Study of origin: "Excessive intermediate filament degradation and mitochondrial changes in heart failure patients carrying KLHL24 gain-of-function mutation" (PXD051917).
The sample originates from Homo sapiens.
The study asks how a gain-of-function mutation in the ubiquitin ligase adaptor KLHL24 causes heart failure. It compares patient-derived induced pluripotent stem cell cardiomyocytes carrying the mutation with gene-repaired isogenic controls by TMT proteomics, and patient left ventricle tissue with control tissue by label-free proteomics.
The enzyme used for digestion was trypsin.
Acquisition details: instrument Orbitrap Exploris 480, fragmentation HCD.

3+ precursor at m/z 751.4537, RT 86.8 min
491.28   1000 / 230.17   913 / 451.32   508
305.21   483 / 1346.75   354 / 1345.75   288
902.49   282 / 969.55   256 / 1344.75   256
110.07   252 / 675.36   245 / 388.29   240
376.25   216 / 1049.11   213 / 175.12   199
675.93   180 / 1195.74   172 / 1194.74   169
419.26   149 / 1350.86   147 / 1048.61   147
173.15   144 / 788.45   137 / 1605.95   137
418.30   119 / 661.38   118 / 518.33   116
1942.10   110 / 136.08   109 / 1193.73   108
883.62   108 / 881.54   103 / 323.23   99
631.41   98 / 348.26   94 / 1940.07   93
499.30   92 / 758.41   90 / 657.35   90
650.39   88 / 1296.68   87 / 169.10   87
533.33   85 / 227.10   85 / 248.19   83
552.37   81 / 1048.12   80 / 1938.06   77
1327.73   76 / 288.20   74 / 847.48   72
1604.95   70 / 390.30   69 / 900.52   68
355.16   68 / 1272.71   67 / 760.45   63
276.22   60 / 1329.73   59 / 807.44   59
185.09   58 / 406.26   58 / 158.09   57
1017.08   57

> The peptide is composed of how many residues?
12 amino acid residues.

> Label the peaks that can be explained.
305.21 whole tag
348.26 a1
355.16 PEQ internal
376.25 b1
451.32 y1
491.28 b2
657.35 b4-18
675.36 b4
675.93 y6^2
760.45 a5
788.45 b5
881.54 y10^2
883.62 y2
902.49 b6
1350.86 y6

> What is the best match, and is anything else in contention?
[TMTpro]-ADPSLNPEQLK[TMTpro]K[TMTpro], 0.99

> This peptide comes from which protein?
Protein kinase C and casein kinase substrate in neurons protein 2 (PACSIN2, Q9UNF0), residues 178 to 189.

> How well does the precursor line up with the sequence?
Referenced to the computed m/z of 751.4525, the error is +1.6 ppm.